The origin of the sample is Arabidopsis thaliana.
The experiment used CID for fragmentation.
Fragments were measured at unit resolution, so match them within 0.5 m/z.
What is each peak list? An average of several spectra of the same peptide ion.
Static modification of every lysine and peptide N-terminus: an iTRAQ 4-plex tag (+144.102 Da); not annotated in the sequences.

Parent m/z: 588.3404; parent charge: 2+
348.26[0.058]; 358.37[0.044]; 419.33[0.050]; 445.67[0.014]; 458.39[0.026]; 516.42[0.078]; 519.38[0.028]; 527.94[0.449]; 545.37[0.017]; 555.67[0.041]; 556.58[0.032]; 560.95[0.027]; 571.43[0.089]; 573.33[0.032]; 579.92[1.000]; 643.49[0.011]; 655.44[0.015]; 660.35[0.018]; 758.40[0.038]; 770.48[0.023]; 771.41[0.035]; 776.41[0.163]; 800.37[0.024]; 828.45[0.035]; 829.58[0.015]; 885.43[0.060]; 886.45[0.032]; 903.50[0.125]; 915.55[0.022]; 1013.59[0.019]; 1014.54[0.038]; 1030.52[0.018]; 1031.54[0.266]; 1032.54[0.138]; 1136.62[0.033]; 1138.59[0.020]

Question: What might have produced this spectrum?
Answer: VRGEGNAGK (confidence 99%)

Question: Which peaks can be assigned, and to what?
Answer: 348.26 y2+, 419.33 y3+, 516.42 y4-NH3+, 573.33 y5-NH3+, 758.40 y7-H2O+, 776.41 y7+, 800.37 a7+, 828.45 b7+, 829.58 b7+ iso1, 885.43 b8+, 886.45 b8+ iso1, 915.55 y8-NH3+

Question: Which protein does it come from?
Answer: Chaperone protein dnaJ A6, chloroplastic (DJA6, Q9SJZ7), residues 311 to 319.

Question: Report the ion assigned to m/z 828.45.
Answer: That peak, m/z 828.45, is b7+: the first 7 residues (VRGEGNA), charge 1+.

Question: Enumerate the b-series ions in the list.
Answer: b7 and b8.

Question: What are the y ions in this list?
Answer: y2, y3 and y7.